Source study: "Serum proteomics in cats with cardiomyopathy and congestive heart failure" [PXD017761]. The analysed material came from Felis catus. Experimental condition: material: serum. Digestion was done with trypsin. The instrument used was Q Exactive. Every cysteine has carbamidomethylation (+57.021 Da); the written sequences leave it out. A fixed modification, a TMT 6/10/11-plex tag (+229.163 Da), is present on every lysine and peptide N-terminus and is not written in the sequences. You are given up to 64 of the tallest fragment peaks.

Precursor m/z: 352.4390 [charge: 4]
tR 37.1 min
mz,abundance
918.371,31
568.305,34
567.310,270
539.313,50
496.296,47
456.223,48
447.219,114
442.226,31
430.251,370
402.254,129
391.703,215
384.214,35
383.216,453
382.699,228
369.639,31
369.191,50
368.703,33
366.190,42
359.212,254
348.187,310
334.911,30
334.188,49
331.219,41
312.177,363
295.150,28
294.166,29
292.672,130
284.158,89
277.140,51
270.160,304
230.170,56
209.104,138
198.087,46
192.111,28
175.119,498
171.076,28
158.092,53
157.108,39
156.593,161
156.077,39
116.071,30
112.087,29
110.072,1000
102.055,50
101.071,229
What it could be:
1) EAHQSEIAHR 99%
Mods: only the fixed ones; Chemical formula: C56[13C]4H96N19[15N]O19; Calculated monoisotopic mass: 1405.7265 Da; Cleavages seen: 9 of 9; Source protein: Albumin (ALB, P49064); Position in protein: 25-34; Precursor neutral mass: 1405.727 Da
Peak assignments: 110.072 imm H | 175.119 y1+ | 383.216 y3+ | 430.251 b2+ | 312.177 y2+ | 348.187 b4++ | 567.310 b3+ | 359.212 b1+ | 101.071 imm Q | 382.699 b5-H2O++ | 391.703 b5++ | 156.593 y2++ | 209.104 int. AH | 402.254 a2+ | 447.219 b6-H2O++ | 284.158 b3++ | 230.170 tag ion | 158.092 y1-NH3+ | 102.055 imm E | 539.313 a3+ | 456.223 b6++ | 496.296 y4+ | 366.190 y3-NH3+ | 331.219 a1+ | 157.108 y1-H2O+ | 294.166 y2-H2O+ | 112.087 imm R-NH3 | 295.150 y2-NH3+ | 192.111 y3++